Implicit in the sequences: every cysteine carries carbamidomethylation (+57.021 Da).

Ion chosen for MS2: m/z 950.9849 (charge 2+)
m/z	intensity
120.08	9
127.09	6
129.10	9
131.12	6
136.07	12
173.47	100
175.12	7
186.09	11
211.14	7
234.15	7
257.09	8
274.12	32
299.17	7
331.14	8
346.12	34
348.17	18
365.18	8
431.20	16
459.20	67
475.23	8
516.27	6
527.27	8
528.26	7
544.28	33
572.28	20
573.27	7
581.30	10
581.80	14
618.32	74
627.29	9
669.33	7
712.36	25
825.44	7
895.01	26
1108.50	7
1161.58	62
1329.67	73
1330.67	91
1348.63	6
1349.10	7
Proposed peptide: LCGQIPAPPSYVPGVMSK (weak); or LCGQLPAPPSYVPGVMSK (weak)
Explained peaks for the leading candidate: {"1330.67": "y13 isotope", "618.32": "y6", "1329.67": "y13", "459.20": "b4", "1161.58": "y11", "346.12": "int CGQ", "544.28": "a5", "274.12": "b2", "572.28": "b5", "431.20": "a4", "581.80": "y11^2 isotope", "136.07": "imm Y", "186.09": "int GQ", "581.30": "y11^2", "129.10": "y1-18", "331.14": "b3", "365.18": "y3", "211.14": "int IP", "234.15": "y2", "299.17": "int GQI", "669.33": "b6"}

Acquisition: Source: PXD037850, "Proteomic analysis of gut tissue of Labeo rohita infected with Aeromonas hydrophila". organism=Labeo rohita. Sample conditions: material: intestine tissue; treatment: vehicle (PBS injection); time: 48 hours post infection. Peptides were generated by digestion with trypsin. Mass spectrometer: Orbitrap Fusion. Fragmentation method: HCD.